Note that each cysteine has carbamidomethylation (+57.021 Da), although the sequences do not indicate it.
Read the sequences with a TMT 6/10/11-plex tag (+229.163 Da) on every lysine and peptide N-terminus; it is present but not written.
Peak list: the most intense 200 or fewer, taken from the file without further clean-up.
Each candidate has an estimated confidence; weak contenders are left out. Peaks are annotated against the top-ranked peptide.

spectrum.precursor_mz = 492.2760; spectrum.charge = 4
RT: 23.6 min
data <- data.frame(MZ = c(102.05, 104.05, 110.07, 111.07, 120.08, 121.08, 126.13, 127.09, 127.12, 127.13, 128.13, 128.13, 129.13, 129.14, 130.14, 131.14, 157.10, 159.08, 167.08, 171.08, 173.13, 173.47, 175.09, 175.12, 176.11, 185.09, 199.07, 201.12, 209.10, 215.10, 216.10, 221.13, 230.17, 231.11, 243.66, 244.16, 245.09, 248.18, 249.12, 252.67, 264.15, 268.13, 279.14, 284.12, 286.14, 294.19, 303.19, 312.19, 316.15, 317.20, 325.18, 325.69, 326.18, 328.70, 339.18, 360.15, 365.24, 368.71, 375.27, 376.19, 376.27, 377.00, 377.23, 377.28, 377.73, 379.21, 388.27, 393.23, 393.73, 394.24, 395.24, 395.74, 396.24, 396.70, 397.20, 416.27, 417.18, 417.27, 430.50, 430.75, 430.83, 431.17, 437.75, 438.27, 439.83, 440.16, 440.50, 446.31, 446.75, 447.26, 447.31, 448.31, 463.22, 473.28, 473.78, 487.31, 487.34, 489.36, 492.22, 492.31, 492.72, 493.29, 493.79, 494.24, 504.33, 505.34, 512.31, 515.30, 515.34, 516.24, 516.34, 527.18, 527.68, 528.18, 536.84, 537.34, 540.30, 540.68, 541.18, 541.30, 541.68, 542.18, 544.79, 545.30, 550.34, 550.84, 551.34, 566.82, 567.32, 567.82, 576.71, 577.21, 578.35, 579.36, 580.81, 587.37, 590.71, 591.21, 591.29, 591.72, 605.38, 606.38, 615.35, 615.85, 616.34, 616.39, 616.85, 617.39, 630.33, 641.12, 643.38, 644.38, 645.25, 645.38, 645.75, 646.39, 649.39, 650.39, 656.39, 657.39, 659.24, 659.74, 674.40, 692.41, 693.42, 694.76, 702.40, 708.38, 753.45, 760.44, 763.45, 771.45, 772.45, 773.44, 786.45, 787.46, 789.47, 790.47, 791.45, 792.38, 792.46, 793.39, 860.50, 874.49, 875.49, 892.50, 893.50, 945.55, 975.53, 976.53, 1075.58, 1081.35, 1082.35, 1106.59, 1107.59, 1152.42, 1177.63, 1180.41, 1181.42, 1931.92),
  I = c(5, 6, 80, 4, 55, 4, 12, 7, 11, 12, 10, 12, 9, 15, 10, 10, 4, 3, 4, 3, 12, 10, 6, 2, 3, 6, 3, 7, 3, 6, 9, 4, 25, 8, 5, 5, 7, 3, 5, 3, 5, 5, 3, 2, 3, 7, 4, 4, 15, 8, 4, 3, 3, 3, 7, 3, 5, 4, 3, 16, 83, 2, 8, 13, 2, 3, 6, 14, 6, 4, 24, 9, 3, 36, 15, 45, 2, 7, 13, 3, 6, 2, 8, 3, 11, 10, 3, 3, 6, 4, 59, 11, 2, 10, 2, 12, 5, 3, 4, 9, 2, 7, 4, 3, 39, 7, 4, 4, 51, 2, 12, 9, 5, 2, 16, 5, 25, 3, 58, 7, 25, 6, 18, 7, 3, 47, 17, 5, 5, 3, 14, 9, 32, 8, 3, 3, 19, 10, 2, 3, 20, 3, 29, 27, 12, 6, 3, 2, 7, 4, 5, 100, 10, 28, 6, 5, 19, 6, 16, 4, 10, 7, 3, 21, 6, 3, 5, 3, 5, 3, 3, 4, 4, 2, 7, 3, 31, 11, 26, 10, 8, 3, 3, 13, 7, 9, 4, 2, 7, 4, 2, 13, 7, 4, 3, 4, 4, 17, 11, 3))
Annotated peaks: 376.27 y1, 504.33 y2, 252.67 y2^2, 605.38 y3, 303.19 y3^2, 692.41 y4, 789.47 y5, 395.24 y5^2, 860.50 y6, 430.75 y6^2, 975.53 y7, 317.20 b1, 416.27 b2, 515.34 b3, 644.38 b4, 791.45 b5, 892.50 b6, 1106.59 b8, 1177.63 b9, 487.31 y2-NH3, 244.16 y2-NH3^2, 587.37 y3-H2O, 294.19 y3-H2O^2, 674.40 y4-H2O, 771.45 y5-H2O, 772.45 y5-NH3, 773.44 b5-H2O, 874.49 b6-H2O, 388.27 a2, 487.34 a3, 763.45 a5, 157.10 internal-PS-CO, 167.08 internal-PS-H2O, 173.13 internal-TV-CO, 185.09 internal-PS, 201.12 internal-TV, 215.10 internal-VD, 221.13 internal-FT-CO, 231.11 internal-FT-H2O, 249.12 internal-FT, 284.12 internal-DAP, 286.14 internal-VDA, 316.15 internal-TVD, 376.19 internal-VEF, 463.22 internal-FTVD, 102.05 imm. E, 120.08 imm. F, 230.17 whole tag, 126.13 reporter, 127.12 reporter, 127.13 reporter, 128.13 reporter, 128.13 reporter, 129.13 reporter, 129.14 reporter, 130.14 reporter, 131.14 reporter, 121.08 imm. F iso1, 377.28 y1 iso1, 395.74 y5^2 iso1, 396.24 y5^2 iso2, 417.27 b2 iso1, 505.34 y2 iso1, 516.34 b3 iso1, 606.38 y3 iso1, 645.38 b4 iso1, 646.39 b4 iso2, 693.42 y4 iso1, 790.47 y5 iso1, 792.46 b5 iso1, 875.49 b6-H2O iso1, 893.50 b6 iso1, 976.53 y7 iso1, 1107.59 b8 iso1
Matches:
- SVVEFTVDAPSTQK - confident, 99%
Theoretical neutral mass: 1965.0825 Da
Precursor mass error: -3.8 ppm
Matched intensity: 46%
Bond coverage: 13 of 13
Species: Chaetomium thermophilum
Measured neutral mass: 1965.075 Da
Residues whose order the peaks leave open: none

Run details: The material is from Thermochaetoides thermophila. Protein digestion was performed with trypsin. Acquisition: HCD on Q Exactive Plus.